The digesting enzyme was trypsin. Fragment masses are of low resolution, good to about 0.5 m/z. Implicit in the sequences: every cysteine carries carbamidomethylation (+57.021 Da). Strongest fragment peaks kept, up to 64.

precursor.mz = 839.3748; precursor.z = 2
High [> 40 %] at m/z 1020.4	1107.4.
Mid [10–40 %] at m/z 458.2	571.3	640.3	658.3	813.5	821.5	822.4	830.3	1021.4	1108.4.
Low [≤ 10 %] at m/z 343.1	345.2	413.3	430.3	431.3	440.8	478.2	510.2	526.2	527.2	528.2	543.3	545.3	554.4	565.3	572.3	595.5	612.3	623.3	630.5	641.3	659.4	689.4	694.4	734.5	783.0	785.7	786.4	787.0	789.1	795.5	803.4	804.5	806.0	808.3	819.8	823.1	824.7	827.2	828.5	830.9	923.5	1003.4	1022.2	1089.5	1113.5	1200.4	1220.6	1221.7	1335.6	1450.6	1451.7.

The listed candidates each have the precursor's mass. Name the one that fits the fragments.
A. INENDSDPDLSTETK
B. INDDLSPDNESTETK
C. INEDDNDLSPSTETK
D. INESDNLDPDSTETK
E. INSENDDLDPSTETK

B. Totals of matched b and y ions: 6 for A, 19 for B, 7 for C, 7 for D and 6 for E.

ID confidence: near certain
Peak annotations: {"478.2": "y4+", "565.3": "y5+", "694.4": "y6+", "808.3": "y7+", "923.5": "y8+", "1020.4": "y9+", "1107.4": "y10+", "1220.6": "y11+", "1335.6": "y12+", "1450.6": "y13+", "783.0": "y14++", "343.1": "b3+", "458.2": "b4+", "571.3": "b5+", "658.3": "b6+", "1113.5": "b10+", "1200.4": "b11+", "1003.4": "y9-NH3+", "1089.5": "y10-H2O+", "640.3": "b6-H2O+", "543.3": "a5+", "830.3": "precursor-H2O++", "572.3": "b5+ 13C", "659.4": "b6+ 13C", "1021.4": "y9+ 13C", "1108.4": "y10+ 13C", "1221.7": "y11+ 13C", "1451.7": "y13+ 13C"}